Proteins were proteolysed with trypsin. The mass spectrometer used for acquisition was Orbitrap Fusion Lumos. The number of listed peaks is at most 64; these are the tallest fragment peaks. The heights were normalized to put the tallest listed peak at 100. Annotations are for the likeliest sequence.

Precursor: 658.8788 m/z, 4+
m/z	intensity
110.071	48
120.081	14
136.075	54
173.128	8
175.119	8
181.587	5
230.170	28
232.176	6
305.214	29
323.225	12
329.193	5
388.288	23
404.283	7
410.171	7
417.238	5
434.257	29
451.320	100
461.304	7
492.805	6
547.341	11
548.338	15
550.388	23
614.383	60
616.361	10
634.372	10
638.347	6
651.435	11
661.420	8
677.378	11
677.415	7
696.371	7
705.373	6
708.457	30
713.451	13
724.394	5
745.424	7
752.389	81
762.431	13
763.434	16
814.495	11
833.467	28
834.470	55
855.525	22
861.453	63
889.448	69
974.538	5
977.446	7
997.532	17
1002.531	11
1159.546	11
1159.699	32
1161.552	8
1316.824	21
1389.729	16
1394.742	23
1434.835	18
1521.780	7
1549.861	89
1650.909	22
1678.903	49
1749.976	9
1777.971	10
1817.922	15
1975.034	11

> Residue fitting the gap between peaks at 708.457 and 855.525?
The gap comes to 147.068. The residue that fits is phenylalanine (F), residue mass 147.068.

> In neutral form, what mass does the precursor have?
Computed: 2631.486 Da. Method: (m/z − 1.00728) × 4.

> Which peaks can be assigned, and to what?
- 451.320: y1 +K(tmtpro)
- 550.388: y2 +V
- 651.435: y3 +T
- 708.457: y4 +G
- 855.525: y5 +F
- 434.257: b1 +(tmtpro)-E
- 638.347: b3 +FG
- 752.389: b5 +GG
- 889.448: b6 +H
- 1002.531: b7 +I
- 1434.835: b8 +K(tmtpro)
- 1549.861: b9 +D
- 1678.903: b10 +E
- 1777.971: b11 +V
- 724.394: a5
- 861.453: a6
- 974.538: a7
- 1650.909: a10
- 1749.976: a11
- 548.338: int. K(tmtpro)D
- 661.420: int. IK(tmtpro)D
- 677.378: int. K(tmtpro)DE
- 110.071: imm(H)
- 120.081: imm(F)
- 305.214: intact tag

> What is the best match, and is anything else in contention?
(tmtpro)-EFGGGHIK(tmtpro)DEVFGTVK(tmtpro) [very high]
Apparently also in the isolation window: (tmtpro)-EISQAYYTVYK(tmtpro) (3+), giving b2 547.341, y2 614.383, b3 634.372, y3 713.451, b4 762.431, y4 814.495, b5 833.467